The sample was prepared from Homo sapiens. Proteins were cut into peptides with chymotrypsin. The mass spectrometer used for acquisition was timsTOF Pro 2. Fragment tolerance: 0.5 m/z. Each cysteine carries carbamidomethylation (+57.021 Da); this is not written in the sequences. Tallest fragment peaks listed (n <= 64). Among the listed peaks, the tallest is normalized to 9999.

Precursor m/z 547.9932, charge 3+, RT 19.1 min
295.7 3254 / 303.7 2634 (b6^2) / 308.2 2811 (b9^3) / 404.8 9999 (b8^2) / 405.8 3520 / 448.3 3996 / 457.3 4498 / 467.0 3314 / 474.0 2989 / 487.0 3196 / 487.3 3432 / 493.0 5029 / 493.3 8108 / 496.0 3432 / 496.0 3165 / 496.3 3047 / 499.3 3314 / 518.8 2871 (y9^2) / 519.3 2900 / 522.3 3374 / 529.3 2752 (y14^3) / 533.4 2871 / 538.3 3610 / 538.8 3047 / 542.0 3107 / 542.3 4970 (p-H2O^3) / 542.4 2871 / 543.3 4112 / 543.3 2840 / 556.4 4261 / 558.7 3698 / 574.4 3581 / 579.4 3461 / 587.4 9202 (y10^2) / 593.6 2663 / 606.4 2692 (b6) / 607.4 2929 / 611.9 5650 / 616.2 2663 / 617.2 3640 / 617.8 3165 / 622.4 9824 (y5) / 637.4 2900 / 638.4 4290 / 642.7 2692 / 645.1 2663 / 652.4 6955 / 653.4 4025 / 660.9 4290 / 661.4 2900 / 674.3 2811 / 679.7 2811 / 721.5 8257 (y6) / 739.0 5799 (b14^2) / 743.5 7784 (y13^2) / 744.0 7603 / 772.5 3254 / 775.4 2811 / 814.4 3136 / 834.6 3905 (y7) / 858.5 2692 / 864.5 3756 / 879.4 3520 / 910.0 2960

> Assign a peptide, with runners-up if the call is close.
* GVAKIHSDIVKTKVF (near certain, 99%)